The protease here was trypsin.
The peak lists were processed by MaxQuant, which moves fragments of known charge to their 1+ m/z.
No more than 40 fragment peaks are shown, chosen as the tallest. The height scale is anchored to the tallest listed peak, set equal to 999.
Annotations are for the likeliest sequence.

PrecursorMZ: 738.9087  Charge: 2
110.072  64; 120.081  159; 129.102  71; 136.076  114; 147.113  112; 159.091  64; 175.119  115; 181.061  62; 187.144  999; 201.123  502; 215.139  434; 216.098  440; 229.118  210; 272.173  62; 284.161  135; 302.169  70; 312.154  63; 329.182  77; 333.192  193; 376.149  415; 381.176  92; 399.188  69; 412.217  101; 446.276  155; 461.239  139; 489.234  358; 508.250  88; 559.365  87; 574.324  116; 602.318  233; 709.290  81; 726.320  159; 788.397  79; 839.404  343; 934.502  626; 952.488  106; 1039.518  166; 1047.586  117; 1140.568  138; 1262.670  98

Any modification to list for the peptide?
No, none to report.

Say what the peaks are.
129.102 (y1-H2O), 136.076 (imm. Y), 147.113 (y1), 159.091 (imm. W), 187.144 (a2), 201.123 (internal-LS), 215.139 (b2), 216.098 (internal-SQ), 229.118 (internal-DI), 284.161 (b3-H2O), 302.169 (b3), 329.182 (internal-LSQ), 333.192 (y2), 376.149 (internal-PYD), 412.217 (b4-H2O), 446.276 (y3), 489.234 (internal-LPYD), 559.365 (y4), 602.318 (internal-PYDIL), 788.397 (internal-PYDILW), 934.502 (y7), 1047.586 (y8), 1262.670 (y10)

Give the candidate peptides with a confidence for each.
TLSQLPYDILWK
Reliability: very strong, 99%